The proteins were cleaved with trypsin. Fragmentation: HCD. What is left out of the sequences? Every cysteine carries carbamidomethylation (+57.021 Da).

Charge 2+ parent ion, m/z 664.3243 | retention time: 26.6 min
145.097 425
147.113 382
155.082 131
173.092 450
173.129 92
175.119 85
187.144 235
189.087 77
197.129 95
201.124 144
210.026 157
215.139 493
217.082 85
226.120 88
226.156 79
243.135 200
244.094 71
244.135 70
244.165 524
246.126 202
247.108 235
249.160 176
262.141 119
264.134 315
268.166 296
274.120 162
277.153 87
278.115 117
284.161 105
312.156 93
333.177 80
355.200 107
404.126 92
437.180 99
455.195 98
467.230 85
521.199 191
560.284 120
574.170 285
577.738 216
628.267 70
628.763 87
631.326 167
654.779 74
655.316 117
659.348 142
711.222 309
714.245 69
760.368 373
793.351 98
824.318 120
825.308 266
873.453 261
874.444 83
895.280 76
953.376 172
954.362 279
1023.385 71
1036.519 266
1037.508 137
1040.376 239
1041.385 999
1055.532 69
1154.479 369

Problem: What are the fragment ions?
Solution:
| m/z | ion |
|---|---|
| 244.17 | y2 |
| 147.11 | y1 |
| 760.37 | y6 |
| 264.13 | a2 |
| 954.36 | b7-NH3 |
| 1036.52 | y8 |
| 873.45 | y7 |
| 631.33 | y5 |
| 274.12 | b2-H2O |
| 655.32 | precursor-H2O(2+) |
| 437.18 | b3-H2O |
| 455.20 | b3 |
| 793.35 | b6-H2O |
| 404.13 | ENC internal |
| 226.16 | y2-H2O |

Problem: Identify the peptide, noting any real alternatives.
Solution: QYYIENCLPK (confidence 99%)

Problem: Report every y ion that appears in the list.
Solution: y1, y2, y5, y6, y7 and y8.

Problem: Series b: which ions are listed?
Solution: b3.

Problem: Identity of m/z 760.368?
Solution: For m/z 760.368, the assignment is y6: the last 6 residues (ENCLPK), charge 1+.

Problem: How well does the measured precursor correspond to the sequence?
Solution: Theoretical m/z 664.3212; mass error +4.7 ppm.